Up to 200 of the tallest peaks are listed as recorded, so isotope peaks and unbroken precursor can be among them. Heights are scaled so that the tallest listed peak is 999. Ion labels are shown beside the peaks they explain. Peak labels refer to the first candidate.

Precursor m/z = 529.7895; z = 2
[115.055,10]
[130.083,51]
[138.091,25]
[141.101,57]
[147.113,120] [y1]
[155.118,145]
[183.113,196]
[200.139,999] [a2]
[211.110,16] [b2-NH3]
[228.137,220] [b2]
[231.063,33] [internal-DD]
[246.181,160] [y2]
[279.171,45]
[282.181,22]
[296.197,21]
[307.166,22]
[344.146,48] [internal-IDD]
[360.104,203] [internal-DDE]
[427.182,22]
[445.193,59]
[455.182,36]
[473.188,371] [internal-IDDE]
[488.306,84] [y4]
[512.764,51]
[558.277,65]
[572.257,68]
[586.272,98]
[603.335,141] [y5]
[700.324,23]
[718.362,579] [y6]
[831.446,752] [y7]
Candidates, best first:
#1 NLIDDEIVK - high
Elemental formula: C46H79N11O17
Precursor error: -1.0 ppm
Bonds covered: 6 of 8
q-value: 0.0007
Measured neutral mass: 1057.564 Da

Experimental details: Digested with trypsin.